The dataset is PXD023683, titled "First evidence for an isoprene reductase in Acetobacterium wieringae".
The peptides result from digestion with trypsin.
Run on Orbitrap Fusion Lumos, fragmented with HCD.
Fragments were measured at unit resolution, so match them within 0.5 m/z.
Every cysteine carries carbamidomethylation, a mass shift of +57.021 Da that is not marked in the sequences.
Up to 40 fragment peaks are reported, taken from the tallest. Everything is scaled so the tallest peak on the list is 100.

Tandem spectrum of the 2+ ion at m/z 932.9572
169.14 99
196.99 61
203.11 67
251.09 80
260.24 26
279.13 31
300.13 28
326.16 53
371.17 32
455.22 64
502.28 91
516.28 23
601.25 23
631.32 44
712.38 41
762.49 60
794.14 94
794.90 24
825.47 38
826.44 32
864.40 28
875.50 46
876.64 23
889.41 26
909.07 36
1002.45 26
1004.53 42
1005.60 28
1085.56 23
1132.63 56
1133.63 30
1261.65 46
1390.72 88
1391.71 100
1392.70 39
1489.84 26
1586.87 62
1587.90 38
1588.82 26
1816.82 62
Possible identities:
#1 FMPVEEQELMELEIK | 0.99
Modified residues: none
Theoretical neutral mass: 1863.8998 Da
Precursor error: +0.0 ppm
Bonds covered: 11 of 14
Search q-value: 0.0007
Order not shown by the fragments: F1-M2, L12-E13, I14-K15
Ion assignments: 260.24: y2 | 502.28: y4 | 631.32: y5 | 762.49: y6 | 875.50: y7 | 1004.53: y8 | 1132.63: y9 | 1261.65: y10 | 1390.72: y11 | 1489.84: y12 | 1586.87: y13 | 794.14: y13^2+ | 279.13: b2 | 1085.56: b9-18 | 251.09: a2 | 876.64: y7 isotope | 1005.60: y8 isotope | 1133.63: y9 isotope | 1587.90: y13 isotope